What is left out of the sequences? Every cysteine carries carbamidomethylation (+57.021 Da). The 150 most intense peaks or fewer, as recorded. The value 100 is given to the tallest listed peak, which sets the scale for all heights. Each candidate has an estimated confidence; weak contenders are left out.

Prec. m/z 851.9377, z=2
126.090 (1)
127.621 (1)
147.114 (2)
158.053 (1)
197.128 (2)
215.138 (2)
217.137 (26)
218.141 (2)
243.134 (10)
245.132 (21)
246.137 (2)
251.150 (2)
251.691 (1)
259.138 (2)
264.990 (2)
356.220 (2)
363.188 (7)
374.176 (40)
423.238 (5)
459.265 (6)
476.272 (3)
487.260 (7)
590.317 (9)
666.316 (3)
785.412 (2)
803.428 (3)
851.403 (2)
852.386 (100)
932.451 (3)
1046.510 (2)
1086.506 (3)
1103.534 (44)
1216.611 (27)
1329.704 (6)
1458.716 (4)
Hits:
1. MLEIIGNENVNLSEK 99%
Modified residues: none | Theoretical neutral mass: 1701.8607 Da | Share of listed intensity explained: 63% | Order not fixed by the main ion series: M1-L2, N7-E8, N9-V10, S13-E14
Fragment annotation:
y10 1103.53
b3 374.18
y11 1216.61
a2 217.14
b2 245.13
int. LE 243.13
y5 590.32
y3 363.19
b4 487.26
a4 459.27
y12 1329.70
y10-NH3 1086.51
y7 803.43
y4 476.27
int. LE-CO 215.14
int. LEI 356.22
y7-H2O 785.41
y9 1046.51
y1 147.11
a2 isotope 218.14
b2 isotope 246.14

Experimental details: The study's record names Spodoptera frugiperda and Trichoplusia ni. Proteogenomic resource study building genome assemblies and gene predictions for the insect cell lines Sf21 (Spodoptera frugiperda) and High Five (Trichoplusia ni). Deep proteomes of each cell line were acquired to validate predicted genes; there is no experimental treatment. The sample: strain: High Five; material: cells; extract: tryptic peptides, high pH reversed-phase prefractionated; method: MaxQuant Andromeda peak list, HCD FTMS. Digest: trypsin. Charge deconvolution was applied to those fragments whose charge was readable.